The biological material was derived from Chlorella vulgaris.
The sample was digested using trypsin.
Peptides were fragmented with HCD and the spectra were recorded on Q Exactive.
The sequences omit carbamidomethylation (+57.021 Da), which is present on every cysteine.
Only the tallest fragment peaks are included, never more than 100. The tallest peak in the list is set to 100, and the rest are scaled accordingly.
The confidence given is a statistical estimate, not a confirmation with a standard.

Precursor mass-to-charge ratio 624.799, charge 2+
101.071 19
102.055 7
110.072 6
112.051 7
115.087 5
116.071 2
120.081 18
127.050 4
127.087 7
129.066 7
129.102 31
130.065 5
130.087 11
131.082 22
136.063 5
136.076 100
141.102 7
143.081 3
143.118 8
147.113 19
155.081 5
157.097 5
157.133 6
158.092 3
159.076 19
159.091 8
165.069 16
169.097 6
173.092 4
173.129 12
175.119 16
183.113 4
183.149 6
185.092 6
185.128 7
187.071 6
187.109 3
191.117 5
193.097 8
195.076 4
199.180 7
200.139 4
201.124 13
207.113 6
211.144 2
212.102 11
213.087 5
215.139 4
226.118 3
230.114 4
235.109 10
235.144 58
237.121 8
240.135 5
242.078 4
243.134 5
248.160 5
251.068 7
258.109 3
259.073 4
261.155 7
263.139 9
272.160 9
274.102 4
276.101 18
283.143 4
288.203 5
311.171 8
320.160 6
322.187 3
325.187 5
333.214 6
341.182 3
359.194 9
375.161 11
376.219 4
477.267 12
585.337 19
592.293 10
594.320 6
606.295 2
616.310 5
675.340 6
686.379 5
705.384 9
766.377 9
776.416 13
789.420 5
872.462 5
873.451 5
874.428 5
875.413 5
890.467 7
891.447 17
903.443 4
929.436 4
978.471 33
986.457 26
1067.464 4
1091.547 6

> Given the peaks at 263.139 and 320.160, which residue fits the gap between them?
Observed 57.021, residue mass 57.021, matched to glycine (G).

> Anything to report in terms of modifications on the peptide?
No.

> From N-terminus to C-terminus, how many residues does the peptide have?
A total of 11 residues.

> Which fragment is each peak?
147.113	y1 +K
333.214	y3 +SV
594.320	y5 +NF
766.377	y7 +GD
929.436	y8 +Y
986.457	y9 +G
263.139	b2 +YV
320.160	b3 +G
129.102	y1-H2O
130.087	y1-NH3
235.144	a2
120.081	Imm-F
136.076	Imm-Y

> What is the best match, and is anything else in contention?
YVGYGDNFSVK 0.99

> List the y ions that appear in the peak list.
y1, y3, y5, y7, y8 and y9.